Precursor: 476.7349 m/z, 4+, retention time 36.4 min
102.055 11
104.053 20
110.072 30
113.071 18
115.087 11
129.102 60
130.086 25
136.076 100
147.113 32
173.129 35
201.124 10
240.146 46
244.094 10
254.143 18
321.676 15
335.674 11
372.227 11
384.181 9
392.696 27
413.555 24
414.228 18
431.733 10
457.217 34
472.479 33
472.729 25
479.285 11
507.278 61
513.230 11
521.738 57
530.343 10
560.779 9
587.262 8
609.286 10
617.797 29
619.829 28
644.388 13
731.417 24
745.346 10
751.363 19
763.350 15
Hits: {"VRNHYNEEMSNLRNK": "99%"}
Mods: none
Formula: C78H126N28O26S
Error: -0.7 ppm
Explained intensity: 73%
Backbone bonds with an ion: 9 of 14
Species: Homo sapiens
Ion assignments: 102.055 immonium E; 104.053 immonium M; 110.072 immonium H; 129.102 y1-18; 130.086 y1-17; 136.076 immonium Y; 147.113 y1; 244.094 internal-NE; 254.143 b4^2; 335.674 b5^2; 384.181 b6-17^2; 392.696 b6^2; 431.733 y7^2; 457.217 b7^2; 472.479 p-17^4; 472.729 p-17^4 M+1; 479.285 a4; 507.278 b4; 513.230 b8-17^2; 521.738 b8^2; 530.343 y4; 560.779 y9^2; 587.262 b9^2; 609.286 y10-17^2; 617.797 y10^2; 644.388 y5; 731.417 y6

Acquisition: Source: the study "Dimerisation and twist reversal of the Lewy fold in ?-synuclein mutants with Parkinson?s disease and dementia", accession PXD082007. The sample was taken from Homo sapiens. Conditions of this sample: material: brain; extract: sarkosyl-insoluble fraction; method: label-free LC-MS/MS, Q Exactive Plus. Proteolysis was carried out with trypsin. Precursors were fragmented using HCD.